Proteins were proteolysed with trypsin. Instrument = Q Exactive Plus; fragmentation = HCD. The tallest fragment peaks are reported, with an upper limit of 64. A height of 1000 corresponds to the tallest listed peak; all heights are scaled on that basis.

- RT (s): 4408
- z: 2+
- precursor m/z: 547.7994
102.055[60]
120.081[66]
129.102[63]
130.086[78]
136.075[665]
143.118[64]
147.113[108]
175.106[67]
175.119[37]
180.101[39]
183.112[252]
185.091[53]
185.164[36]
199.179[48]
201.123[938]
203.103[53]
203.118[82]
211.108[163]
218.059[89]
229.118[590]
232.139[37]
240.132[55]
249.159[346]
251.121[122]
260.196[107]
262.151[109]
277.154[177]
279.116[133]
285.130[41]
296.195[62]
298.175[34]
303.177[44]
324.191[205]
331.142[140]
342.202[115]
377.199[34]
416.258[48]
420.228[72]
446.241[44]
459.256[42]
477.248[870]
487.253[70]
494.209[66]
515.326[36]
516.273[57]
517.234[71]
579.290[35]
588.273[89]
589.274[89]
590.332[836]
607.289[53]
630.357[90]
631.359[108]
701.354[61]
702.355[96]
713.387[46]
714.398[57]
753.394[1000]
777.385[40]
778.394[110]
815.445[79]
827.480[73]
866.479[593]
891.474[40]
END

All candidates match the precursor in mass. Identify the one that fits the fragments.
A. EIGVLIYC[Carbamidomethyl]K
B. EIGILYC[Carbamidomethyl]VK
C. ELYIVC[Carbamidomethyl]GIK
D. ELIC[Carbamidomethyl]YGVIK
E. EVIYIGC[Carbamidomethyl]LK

Choose E, EVIYIGC[Carbamidomethyl]LK. Matched b and y ion counts: 1 for A, 1 for B, 4 for C, 2 for D and 10 for E.

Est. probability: 99%
Matched peaks: y1 147.113, y2 260.196, y3 420.228, y4 477.248, y5 590.332, y6 753.394, y6++ 377.199, y7 866.479, b2 229.118, b3 342.202, y1-H2O 129.102, y1-NH3 130.086, b2-H2O 211.108, b3-H2O 324.191, b4-H2O 487.253, a1 102.055, a2 201.123, internal GC[Carbamidomethyl] 218.059, internal IY-CO 249.159, internal IY 277.154, internal IGC[Carbamidomethyl] 331.142, internal YIGC[Carbamidomethyl] 494.209, imm. Y 136.075